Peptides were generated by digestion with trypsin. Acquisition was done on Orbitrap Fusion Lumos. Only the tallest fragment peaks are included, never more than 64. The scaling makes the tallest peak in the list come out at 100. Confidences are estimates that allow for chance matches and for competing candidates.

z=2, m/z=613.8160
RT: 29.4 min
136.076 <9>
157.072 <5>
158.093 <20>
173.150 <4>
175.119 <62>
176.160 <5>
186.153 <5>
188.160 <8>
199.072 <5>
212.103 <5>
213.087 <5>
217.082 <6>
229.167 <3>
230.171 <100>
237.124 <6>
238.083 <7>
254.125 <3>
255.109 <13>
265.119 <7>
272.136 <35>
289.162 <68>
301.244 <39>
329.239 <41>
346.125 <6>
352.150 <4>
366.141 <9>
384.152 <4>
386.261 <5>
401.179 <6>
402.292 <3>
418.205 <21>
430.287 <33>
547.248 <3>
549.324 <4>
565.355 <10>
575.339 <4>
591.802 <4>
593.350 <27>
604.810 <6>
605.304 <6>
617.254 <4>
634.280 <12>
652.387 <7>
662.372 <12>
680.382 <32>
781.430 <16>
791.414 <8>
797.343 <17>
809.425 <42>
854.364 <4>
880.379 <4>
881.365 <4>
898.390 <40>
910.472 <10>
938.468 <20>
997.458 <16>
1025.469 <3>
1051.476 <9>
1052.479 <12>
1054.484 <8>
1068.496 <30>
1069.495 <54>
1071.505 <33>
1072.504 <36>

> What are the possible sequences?
[TMT6plex]-VTYSEENR (99%)

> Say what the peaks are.
imm Y = 136.076; y1-17 = 158.093; y1 = 175.119; internal-SE-18 = 199.072; internal-SE = 217.082; cleaved tag = 230.171; y4-18^2 = 265.119; y2-17 = 272.136; y2 = 289.162; a1 = 301.244; b1 = 329.239; internal-SEE = 346.125; internal-TYS = 352.150; y3-17 = 401.179; a2 = 402.292; y3 = 418.205; b2 = 430.287; y4 = 547.248; a3 = 565.355; b3-18 = 575.339; b3 = 593.350; p-18^2 = 604.810; p-17^2 = 605.304; y5-17 = 617.254; y5 = 634.280; a4 = 652.387; b4-18 = 662.372; b4 = 680.382; a5 = 781.430; b5-18 = 791.414; y6 = 797.343; b5 = 809.425; y7-18 = 880.379; y7-17 = 881.365; y7 = 898.390; a6 = 910.472; b6 = 938.468

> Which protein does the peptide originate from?
Urea transporter 1 (Slc14a1, Q8VHL0), residues 362 to 369.

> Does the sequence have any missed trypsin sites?
The peptide contains none.

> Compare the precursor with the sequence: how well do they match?
From the calculated m/z, 613.8144, an error of +2.7 ppm follows.

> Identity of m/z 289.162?
The ion y2 accounts for m/z 289.162: the last 2 residues (NR), charge 1+.